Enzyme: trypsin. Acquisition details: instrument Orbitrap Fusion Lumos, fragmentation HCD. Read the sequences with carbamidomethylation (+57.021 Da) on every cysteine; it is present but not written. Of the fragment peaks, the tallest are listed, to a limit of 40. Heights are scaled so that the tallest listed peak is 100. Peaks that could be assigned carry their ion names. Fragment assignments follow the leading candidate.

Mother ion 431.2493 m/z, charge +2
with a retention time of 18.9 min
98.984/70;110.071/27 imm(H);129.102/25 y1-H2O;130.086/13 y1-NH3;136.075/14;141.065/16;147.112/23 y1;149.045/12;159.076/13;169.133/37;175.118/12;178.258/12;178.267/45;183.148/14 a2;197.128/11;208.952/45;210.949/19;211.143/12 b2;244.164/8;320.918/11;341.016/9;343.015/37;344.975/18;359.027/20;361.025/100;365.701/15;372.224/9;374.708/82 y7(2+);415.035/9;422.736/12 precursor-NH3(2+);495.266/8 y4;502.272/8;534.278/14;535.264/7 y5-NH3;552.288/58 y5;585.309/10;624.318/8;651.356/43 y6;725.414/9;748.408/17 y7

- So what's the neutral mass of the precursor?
  Evaluating 2 × (m/z − 1.00728) gives 860.484 Da.

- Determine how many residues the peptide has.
  8 residues in total.

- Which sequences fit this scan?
  LPVGPNHK
Reliability: 99%

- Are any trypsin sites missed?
  No missed cleavages.

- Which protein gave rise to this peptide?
  NADH dehydrogenase [ubiquinone] 1 alpha subcomplex subunit 7 (NDUFA7, A0A2I3MU59, Papio anubis), residues 41 to 48.

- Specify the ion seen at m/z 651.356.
  Peak m/z 651.356 -> y6: the last 6 residues (VGPNHK), charge 1+.

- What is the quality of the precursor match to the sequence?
  Calc. m/z 431.2507, error -3.2 ppm.